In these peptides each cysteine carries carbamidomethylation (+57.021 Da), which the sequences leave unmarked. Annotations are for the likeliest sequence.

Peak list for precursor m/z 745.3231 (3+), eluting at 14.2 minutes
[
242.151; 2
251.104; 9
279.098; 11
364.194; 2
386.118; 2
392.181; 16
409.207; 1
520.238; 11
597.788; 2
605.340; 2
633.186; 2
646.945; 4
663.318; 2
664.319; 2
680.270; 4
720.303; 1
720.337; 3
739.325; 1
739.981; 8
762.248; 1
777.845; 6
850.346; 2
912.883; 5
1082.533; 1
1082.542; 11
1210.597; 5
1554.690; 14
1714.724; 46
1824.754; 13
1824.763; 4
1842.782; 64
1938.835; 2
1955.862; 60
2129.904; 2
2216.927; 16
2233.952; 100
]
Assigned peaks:
ion	m/z
y5	605.340
y9	1082.542
y10 +Q	1210.597
y11(2+) +D	663.318
y12(2+) +N	720.337
y13 +D	1554.690
y13(2+)	777.845
y14 +C	1714.724
y15 +Q	1842.782
y16 +L	1955.862
b2 +DY	279.098
b3 +L	392.181
b4 +Q	520.238
b5 +C	680.270
y15-H2O	1824.763
y15-H2O(2+)	912.883
y16-NH3	1938.835
a2	251.104
prec-H2O(3+)	739.325
prec	2233.952
LQ internal	242.151
Match: DYLQCDNDQPDHQVSIMR (99%)
PTMs: only the fixed ones | Molecular formula: C91H140N28O34S2 | Precursor error: -2.4 ppm | Backbone bonds with an ion: 9 of 17 | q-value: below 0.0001 | Taxon: Akkermansia muciniphila | Measured neutral mass: 2232.947 Da | Order not shown by the fragments: D1-Y2, P10-Q13, V14-R18

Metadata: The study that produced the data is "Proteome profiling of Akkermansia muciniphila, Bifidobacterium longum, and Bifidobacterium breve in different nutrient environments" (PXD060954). The material is from Akkermansia muciniphila ATCC BAA-835. The sample: strain: ATCC BAA-835; treatment: monoculture; medium: BHI base medium; material: cell pellet; time: 24 h. Protease for the digest: trypsin. What were the spectra measured on? timsTOF Pro.